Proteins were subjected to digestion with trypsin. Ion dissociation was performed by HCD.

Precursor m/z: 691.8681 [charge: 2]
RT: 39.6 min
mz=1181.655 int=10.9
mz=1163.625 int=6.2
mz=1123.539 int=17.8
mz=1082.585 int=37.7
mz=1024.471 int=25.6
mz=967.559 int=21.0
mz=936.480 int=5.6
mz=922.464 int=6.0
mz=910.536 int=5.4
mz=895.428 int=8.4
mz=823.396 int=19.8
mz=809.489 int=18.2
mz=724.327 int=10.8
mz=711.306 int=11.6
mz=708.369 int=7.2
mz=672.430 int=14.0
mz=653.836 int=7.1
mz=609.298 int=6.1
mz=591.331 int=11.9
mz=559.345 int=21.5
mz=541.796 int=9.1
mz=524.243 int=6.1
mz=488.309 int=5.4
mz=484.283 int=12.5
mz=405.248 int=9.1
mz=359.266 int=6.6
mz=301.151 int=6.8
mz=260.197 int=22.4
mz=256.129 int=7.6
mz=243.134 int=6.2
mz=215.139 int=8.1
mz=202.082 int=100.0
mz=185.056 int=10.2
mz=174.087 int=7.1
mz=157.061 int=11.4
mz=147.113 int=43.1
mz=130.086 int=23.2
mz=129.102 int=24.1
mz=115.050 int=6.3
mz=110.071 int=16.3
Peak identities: 110.071 [Imm-H], 129.102 [y1-H2O], 130.086 [y1-NH3], 147.113 [y1], 174.087 [a2], 185.056 [b2-NH3], 202.082 [b2], 260.197 [y2], 301.151 [b3], 359.266 [y3], 405.248 [y7^2], 484.283 [y9^2], 488.309 [y4], 541.796 [y10^2], 559.345 [y5], 591.331 [y11^2], 672.430 [y6], 711.306 [b7], 809.489 [y7], 895.428 [b9], 910.536 [y8], 967.559 [y9], 1024.471 [b10], 1082.585 [y10], 1123.539 [b11], 1181.655 [y11]
Suggested sequence: SNVDGTHIAEVLK
Estimated confidence: 99%
Modifications: none
Theoretical neutral mass: 1381.7201 Da
Mass error: +1.1 ppm
Precursor neutral mass: 1381.722 Da
Cleavage: one end was not made by the enzyme
Order not fixed by the main ion series: S1-N2